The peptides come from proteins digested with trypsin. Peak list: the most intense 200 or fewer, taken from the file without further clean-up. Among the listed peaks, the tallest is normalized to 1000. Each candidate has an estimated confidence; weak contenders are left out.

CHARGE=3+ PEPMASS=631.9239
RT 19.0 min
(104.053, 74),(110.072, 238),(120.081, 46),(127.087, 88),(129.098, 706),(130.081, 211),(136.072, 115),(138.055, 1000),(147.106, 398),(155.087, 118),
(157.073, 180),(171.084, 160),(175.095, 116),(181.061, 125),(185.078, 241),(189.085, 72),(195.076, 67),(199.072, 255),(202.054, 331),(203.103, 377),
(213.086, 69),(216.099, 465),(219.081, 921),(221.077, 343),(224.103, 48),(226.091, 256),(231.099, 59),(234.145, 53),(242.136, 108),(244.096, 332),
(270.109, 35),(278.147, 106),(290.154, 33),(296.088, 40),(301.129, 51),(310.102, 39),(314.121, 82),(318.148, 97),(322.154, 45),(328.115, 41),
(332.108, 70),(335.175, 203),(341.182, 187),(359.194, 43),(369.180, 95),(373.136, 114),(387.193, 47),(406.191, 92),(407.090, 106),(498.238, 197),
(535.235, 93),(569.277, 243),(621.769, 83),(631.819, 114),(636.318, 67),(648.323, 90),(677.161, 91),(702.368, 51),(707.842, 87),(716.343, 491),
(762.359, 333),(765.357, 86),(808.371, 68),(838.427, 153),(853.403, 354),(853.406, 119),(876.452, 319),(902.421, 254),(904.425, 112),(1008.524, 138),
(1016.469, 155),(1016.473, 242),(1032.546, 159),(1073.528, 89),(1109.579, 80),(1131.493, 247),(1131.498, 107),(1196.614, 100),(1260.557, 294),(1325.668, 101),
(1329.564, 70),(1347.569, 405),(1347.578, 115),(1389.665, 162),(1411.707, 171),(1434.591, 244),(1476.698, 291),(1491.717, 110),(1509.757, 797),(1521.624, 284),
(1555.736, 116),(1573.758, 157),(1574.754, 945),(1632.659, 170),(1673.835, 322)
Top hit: NEESSSEDYHFAYGMK
Confidence: secure
Alternatives: -
Calculated mass: 1892.7523 Da; Precursor error: -1.3 ppm; Share of listed intensity explained: 25%; Bonds covered: 11 of 15; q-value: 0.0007; Residues whose order the peaks leave open: N1-E2, S6-E7, G14-K16
Fragment ions:
| m/z | ion |
|---|---|
| 104.053 | immonium M |
| 110.072 | immonium H |
| 120.081 | immonium F |
| 216.099 | a2 |
| 244.096 | b2 |
| 318.148 | y3-NH3 |
| 332.108 | int(SED) |
| 335.175 | y3 |
| 373.136 | b3 |
| 498.238 | y4 |
| 569.277 | y5 |
| 621.769 | y10-H2O^2 |
| 716.343 | y6 |
| 853.403 | y7 |
| 1016.469 | y8 |
| 1131.493 | y9 |
| 1329.564 | y11-H2O |
| 1347.569 | y11 |
| 1434.591 | y12 |
| 1521.624 | y13 |
| 1632.659 | y14-H2O |